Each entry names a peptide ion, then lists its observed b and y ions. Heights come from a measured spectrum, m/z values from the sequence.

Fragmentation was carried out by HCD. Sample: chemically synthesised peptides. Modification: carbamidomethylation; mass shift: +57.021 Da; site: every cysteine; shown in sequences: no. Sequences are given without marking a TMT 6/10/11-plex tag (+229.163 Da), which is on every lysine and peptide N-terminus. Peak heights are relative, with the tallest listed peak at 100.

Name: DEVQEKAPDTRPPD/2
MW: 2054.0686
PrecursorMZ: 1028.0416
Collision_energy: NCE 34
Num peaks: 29
231.098 4 y2+
328.150 23 y3+
345.197 10 b1+
474.240 12 b2+
484.251 3 y4+
573.308 7 b3+
585.299 100 y5+
613.341 5 y9++
629.856 2 b7++
677.862 1 y10++
701.367 6 b4+
735.896 7 b9++
741.891 2 y11++
786.419 2 b10++
791.425 5 y12++
797.379 9 y7+
830.409 7 b5+
855.947 22 y13++
864.470 23 b11++
868.416 6 y8+
961.523 2 b13++
1187.667 8 b6+
1225.674 4 y9+
1258.704 8 b7+
1354.716 2 y10+
1470.784 26 b9+
1482.775 2 y11+
1581.843 2 y12+
1710.886 1 y13+

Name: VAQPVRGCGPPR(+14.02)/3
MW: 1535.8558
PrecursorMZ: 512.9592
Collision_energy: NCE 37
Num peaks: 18
189.135 39 y1+
286.187 4 y2+
329.239 19 b1+
383.240 14 y3+
400.276 37 b2+
440.262 26 y4+
440.782 14 b6++
505.272 15 y9++
528.334 100 b3+
549.308 11 b8++
569.301 14 y10++
577.819 90 b9++
600.292 8 y5+
604.819 25 y11++
626.345 12 b10++
657.314 51 y6+
674.872 10 b11++
724.456 9 b5+

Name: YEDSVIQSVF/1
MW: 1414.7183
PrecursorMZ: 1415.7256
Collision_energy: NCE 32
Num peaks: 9
393.234 11 b1+
522.276 16 b2+
637.303 67 b3+
724.335 70 b4+
823.404 100 b5+
936.488 70 b6+
1064.546 52 b7+
1151.578 33 b8+
1250.647 10 b9+

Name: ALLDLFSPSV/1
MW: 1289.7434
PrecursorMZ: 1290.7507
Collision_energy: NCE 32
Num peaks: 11
205.118 1 y2+
301.207 17 b1+
302.171 5 y3+
389.203 2 y4+
414.291 27 b2+
527.375 18 b3+
642.402 100 b4+
755.486 45 b5+
902.555 34 b6+
989.587 23 b7+
1173.672 3 b9+

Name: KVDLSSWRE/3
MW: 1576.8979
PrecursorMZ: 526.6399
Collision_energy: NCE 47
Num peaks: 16
148.060 6 y1+
294.218 13 b1++
304.162 7 y2+
343.752 5 b2++
401.265 100 b3++
457.807 15 b4++
490.241 5 y3+
501.323 20 b5++
544.839 8 b6++
577.273 5 y4+
587.428 5 b1+
664.305 8 y5+
777.389 29 y6+
801.523 6 b3+
892.416 4 y7+
991.484 4 y8+

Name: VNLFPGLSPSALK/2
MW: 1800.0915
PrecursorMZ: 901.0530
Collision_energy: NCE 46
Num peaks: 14
329.239 38 b1+
376.276 26 y1+
443.282 100 b2+
489.360 13 y2+
556.366 35 b3+
560.397 8 y3+
647.429 4 y4+
703.434 16 b4+
744.482 17 y5+
831.514 5 y6+
857.508 4 b6+
970.592 1 b7+
1001.619 1 y8+
1098.672 4 y9+

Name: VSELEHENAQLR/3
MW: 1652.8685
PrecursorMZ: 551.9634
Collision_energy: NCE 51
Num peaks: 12
175.119 35 y1+
288.203 6 y2+
329.239 38 b1+
416.271 47 b2+
462.753 4 b6++
487.299 9 y4+
545.313 100 b3+
601.342 15 y5+
658.397 25 b4+
730.384 13 y6+
787.440 21 b5+
867.443 3 y7+

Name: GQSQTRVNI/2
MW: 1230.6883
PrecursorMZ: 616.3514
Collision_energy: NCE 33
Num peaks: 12
246.145 36 y2+
287.192 21 b1+
415.250 36 b2+
444.248 100 b6++
493.783 50 b7++
502.282 36 b3+
550.804 100 b8++
630.341 79 b4+
730.421 14 y6+
731.389 36 b5+
817.453 21 y7+
945.511 21 y8+